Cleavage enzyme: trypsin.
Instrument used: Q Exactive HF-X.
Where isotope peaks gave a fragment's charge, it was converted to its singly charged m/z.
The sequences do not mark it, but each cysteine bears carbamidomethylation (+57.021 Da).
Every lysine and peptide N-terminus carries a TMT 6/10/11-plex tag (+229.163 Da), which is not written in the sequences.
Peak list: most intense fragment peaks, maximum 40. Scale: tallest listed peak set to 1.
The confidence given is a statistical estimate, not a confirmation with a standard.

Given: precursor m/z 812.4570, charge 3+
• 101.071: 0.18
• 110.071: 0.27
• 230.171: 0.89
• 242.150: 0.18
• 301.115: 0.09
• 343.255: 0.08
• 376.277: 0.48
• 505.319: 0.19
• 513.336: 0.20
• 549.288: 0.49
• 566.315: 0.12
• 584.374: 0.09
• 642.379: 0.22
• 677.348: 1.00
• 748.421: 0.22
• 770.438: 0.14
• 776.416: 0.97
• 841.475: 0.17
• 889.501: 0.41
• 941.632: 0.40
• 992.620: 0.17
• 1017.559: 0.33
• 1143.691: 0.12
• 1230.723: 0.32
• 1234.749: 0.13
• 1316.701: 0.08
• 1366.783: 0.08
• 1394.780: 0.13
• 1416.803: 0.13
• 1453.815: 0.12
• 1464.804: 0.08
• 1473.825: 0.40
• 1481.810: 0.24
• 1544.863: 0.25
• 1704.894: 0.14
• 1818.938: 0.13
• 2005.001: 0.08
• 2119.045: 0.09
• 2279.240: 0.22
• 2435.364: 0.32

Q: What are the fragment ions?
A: y1 376.277, y2 505.319, y3 642.379, y5 770.438, y6 841.475, b1 343.255, b4 992.620, b6 1234.749, b7 1394.780, b8 1481.810, a7 1366.783, a8 1453.815, prec 2435.364, int. IAG 242.150, imm(H) 110.071, whole tag 230.171

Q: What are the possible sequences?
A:
* IYKEIECSIAGAHEK 99%

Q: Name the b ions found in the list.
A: b1, b4, b6, b7 and b8.

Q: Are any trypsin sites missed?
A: 1 in total, after K3.